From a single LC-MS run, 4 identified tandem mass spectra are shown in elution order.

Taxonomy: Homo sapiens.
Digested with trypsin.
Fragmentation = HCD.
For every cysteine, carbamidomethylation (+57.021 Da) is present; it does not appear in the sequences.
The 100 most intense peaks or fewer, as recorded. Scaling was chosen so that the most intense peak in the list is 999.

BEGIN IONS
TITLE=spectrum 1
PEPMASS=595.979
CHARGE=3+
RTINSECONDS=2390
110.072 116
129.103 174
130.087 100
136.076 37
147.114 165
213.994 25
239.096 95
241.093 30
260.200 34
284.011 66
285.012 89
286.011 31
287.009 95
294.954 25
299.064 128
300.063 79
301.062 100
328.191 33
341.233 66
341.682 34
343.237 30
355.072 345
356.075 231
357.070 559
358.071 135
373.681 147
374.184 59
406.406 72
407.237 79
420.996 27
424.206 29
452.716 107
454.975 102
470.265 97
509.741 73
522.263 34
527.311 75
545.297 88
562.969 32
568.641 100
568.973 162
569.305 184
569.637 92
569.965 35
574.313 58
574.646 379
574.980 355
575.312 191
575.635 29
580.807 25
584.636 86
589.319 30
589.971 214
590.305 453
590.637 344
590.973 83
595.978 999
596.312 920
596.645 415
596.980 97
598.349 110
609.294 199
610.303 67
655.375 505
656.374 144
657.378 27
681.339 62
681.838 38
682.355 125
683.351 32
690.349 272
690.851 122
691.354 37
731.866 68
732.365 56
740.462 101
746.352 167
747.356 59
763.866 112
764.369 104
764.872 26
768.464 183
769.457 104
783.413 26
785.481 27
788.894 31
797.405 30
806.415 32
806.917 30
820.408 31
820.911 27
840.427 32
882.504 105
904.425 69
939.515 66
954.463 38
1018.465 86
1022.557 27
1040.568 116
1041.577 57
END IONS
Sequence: RLAWAGLNGTHSDM(+15.99)LK - 99%
Stretches of unproven order: R1-A3
Labelled peaks: H immonium 110.072 | y1-H2O 129.103 | y1-NH3 130.087 | y1 147.114 | y2 260.200 | b6(2+) 328.191 | b3 341.233 | y6-CH4SO(2+) 341.682 | y3-CH4SO 343.237 | y6(2+) 373.681 | y6(2+) M+1 374.184 | y3 407.237 | y7(2+) 424.206 | y8(2+) 452.716 | b9(2+) 470.265 | y9(2+) 509.741 | y4 522.263 | b4 527.311 | y5-CH4SO 545.297 | precursor-CH4SO(3+) 574.646 | precursor-CH4SO(3+) M+1 574.980 | precursor-CH4SO(3+) M+2 575.312 | b11-NH3(2+) 580.807 | b11(2+) 589.319 | precursor-H2O(3+) 589.971 | precursor-NH3(3+) 590.305 | precursor-NH3(3+) M+1 590.637 | precursor-NH3(3+) M+2 590.973 | precursor(3+) 595.978 | precursor(3+) M+1 596.312 | precursor(3+) M+2 596.645 | precursor(3+) M+3 596.980 | b5 598.349 | y5 609.294 | b6 655.375 | b6 M+1 656.374 | b6 M+2 657.378 | b13-H2O(2+) 681.339 | b13-H2O(2+) M+1 681.838 | y6-CH4SO 682.355 | b13(2+) 690.349 | b13(2+) M+1 690.851 | b13(2+) M+2 691.354 | a7 740.462 | y6 746.352 | y6 M+1 747.356 | b14(2+) 763.866 | b14(2+) M+1 764.369 | b14(2+) M+2 764.872 | b7 768.464 | y15-H2O(2+) 806.415 | y15-H2O(2+) M+1 806.917 | b15(2+) 820.408 | b15(2+) M+1 820.911 | y8-CH4SO 840.427 | b8 882.504 | y8 904.425 | b9 939.515 | y9 1018.465 | b10-H2O 1022.557 | b10 1040.568 | b10 M+1 1041.577

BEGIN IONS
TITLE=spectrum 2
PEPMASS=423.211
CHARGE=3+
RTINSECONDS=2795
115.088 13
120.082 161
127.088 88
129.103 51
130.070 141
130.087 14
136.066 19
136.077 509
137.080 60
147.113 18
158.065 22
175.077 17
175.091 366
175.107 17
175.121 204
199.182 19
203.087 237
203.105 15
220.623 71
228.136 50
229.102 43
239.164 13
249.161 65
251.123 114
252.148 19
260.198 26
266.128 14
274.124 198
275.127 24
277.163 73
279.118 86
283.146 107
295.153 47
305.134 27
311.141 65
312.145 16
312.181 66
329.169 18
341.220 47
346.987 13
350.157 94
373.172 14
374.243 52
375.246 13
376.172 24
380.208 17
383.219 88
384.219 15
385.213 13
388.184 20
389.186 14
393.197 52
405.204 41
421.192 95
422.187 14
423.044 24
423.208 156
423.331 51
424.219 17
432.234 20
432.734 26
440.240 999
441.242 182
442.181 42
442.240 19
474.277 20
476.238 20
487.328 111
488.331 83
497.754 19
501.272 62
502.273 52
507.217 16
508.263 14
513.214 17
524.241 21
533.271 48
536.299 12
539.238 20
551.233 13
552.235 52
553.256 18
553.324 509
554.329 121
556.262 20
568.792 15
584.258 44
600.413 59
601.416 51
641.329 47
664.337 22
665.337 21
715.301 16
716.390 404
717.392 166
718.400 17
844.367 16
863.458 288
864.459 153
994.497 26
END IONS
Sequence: MAAMFYIGAHR - 99%
Stretches of unproven order: none
Labelled peaks: F immonium 120.082 | Y immonium 136.077 | Y immonium M+1 137.080 | a2 175.091 | y1 175.121 | b2 203.087 | y4(2+) 220.623 | internal-MF-CO 251.123 | internal-GAH 266.128 | b3 274.124 | b3 M+1 275.127 | y5(2+) 277.163 | internal-MF 279.118 | internal-FY-CO 283.146 | y2-NH3 295.153 | internal-FY 311.141 | internal-FY M+1 312.145 | y2 312.181 | internal-AMF 350.157 | y3 383.219 | y3 M+1 384.219 | internal-AAMF 421.192 | precursor(3+) 423.208 | y7(2+) 432.234 | y4 440.240 | y4 M+1 441.242 | internal-MFY 442.181 | y8(2+) 497.754 | a5 524.241 | y9(2+) 533.271 | y5-NH3 536.299 | b5 552.235 | y5 553.324 | y5 M+1 554.329 | y10(2+) 568.792 | b6 715.301 | y6 716.390 | y6 M+1 717.392 | y6 M+2 718.400 | y7 863.458 | y7 M+1 864.459 | y8 994.497

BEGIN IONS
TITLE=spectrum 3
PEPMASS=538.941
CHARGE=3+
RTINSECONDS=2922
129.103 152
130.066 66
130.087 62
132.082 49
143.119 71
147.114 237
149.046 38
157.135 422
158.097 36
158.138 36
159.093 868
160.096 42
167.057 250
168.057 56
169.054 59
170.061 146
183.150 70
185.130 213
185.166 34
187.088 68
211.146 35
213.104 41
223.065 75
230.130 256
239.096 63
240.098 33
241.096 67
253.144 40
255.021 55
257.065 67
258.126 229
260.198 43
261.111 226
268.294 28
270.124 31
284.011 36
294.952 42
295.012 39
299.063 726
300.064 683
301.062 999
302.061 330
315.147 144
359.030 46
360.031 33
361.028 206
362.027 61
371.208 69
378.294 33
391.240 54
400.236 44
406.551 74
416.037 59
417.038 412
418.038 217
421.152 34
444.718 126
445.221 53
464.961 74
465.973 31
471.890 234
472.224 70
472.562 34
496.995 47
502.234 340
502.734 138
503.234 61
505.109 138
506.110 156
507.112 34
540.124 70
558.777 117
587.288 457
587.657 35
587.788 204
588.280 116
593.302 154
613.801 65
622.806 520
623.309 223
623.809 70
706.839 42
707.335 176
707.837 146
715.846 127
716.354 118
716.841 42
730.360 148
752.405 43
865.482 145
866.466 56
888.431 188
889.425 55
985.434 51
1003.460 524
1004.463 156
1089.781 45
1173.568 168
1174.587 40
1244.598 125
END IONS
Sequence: LAWAGLN(+0.98)GTHSDMLK - 99%
Stretches of unproven order: L1-A2, G8-T9, S11-D12
Labelled peaks: y1-H2O 129.103 | y1-NH3 130.087 | y1 147.114 | a2 157.135 | a2 M+1 158.138 | W immonium 159.093 | W immonium M+1 160.096 | b2 185.130 | internal-AW-CO 230.130 | internal-AW 258.126 | y2 260.198 | internal-WAG 315.147 | b3 371.208 | y3 391.240 | y8(2+) 444.718 | y8(2+) M+1 445.221 | y9(2+) 502.234 | y9(2+) M+1 502.734 | y9(2+) M+2 503.234 | y10(2+) 558.777 | y11(2+) 587.288 | y11(2+) M+1 587.788 | y5 593.302 | y12-H2O(2+) 613.801 | y12(2+) 622.806 | y12(2+) M+1 623.309 | y12(2+) M+2 623.809 | y13-H2O(2+) 706.839 | y13-NH3(2+) 707.335 | y13-NH3(2+) M+1 707.837 | y13(2+) 715.846 | y6 730.360 | y8 888.431 | y9 1003.460 | y9 M+1 1004.463 | y11 1173.568 | y12 1244.598

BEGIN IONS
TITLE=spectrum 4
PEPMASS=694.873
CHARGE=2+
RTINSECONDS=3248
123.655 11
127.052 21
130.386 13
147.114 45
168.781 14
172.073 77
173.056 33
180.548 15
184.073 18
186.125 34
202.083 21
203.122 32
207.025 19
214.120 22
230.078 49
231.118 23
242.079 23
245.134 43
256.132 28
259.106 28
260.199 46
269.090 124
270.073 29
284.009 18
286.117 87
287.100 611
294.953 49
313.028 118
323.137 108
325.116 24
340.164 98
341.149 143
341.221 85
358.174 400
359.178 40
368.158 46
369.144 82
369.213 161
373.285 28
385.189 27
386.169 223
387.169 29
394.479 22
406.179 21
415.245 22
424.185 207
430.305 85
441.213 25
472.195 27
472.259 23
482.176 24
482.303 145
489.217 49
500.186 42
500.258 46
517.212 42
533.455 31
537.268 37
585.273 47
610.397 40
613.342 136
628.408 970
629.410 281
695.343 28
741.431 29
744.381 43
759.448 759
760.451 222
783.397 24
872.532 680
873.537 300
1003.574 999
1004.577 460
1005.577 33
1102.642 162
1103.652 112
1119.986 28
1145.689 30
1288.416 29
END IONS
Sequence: GN(+0.98)NVMLMPTGIIK - 85%; alternatively GNN(+0.98)VMLMPTGIIK - 15%
Stretches of unproven order: G1-N2, P8-T9
Labelled peaks under the best match: y1 147.114 | b2 173.056 | internal-NV-CO 186.125 | internal-N(+0.98)N-CO 202.083 | internal-VM-CO 203.122 | internal-NV 214.120 | internal-N(+0.98)N 230.078 | internal-VM 231.118 | internal-ML 245.134 | internal-PTG 256.132 | a3 259.106 | y2 260.199 | b3-H2O 269.090 | b3-NH3 270.073 | b3 287.100 | a4 358.174 | a4 M+1 359.178 | b4-H2O 368.158 | b4-NH3 369.144 | internal-PTGI 369.213 | y3 373.285 | b4 386.169 | internal-MPTG 387.169 | y4 430.305 | internal-PTGII 482.303 | a5 489.217 | b5-NH3 500.186 | b5 517.212 | y6-H2O 610.397 | y6 628.408 | y6 M+1 629.410 | y7-H2O 741.431 | y7 759.448 | y7 M+1 760.451 | y8 872.532 | y8 M+1 873.537 | y9 1003.574 | y9 M+1 1004.577 | y9 M+2 1005.577 | y10 1102.642 | y10 M+1 1103.652